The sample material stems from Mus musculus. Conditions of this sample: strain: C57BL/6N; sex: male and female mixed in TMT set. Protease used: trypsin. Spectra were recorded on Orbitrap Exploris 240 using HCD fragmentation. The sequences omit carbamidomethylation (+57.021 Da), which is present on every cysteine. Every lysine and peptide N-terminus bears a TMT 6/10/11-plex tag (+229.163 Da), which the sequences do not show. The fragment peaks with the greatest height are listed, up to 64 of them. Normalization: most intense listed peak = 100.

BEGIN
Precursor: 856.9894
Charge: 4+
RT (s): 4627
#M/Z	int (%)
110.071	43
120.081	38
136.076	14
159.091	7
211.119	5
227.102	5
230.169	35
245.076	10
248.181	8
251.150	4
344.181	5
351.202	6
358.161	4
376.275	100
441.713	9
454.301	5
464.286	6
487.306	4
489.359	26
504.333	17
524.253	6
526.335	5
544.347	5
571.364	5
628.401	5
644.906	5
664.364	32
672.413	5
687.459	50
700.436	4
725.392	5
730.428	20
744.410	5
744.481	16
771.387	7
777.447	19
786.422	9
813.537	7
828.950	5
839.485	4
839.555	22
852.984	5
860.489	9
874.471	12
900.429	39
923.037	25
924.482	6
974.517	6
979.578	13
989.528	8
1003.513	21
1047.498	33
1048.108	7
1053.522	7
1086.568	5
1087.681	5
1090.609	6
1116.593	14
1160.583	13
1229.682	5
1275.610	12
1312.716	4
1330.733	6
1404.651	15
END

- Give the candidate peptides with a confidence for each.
  EVITSDELLTHLGNCLLSIKPQEK [near certain]

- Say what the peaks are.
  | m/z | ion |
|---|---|
| 110.07 | immonium H |
| 230.17 | tag ion |
| 358.16 | DEL internal |
| 376.28 | y(1) |
| 487.31 | y(2)-H2O |
| 544.35 | y(5)(2+) |
| 571.36 | b(3) |
| 672.41 | b(4) |
| 725.39 | b(11)-H2O(2+) |
| 730.43 | y(4) |
| 874.47 | b(6) |
| 923.04 | y(12)(2+) |
| 979.58 | y(13)(2+) |
| 1003.51 | b(7) |
| 1048.11 | y(14)(2+) |
| 1087.68 | y(5) |
| 1116.59 | b(8) |
| 1229.68 | b(9) |
| 1312.72 | b(10)-H2O |
| 1330.73 | b(10) |

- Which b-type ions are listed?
  b3, b4, b6, b7, b8, b9 and b10.

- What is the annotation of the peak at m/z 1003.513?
  You are looking at b(7) at m/z 1003.513, which corresponds to the first 7 residues (EVITSDE), charge 1+.

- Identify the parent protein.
  Ubiquitin carboxyl-terminal hydrolase MINDY-1 (Mindy1, Q76LS9), residues 159 to 182.

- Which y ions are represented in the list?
  y1, y4, y5, y12, y13 and y14.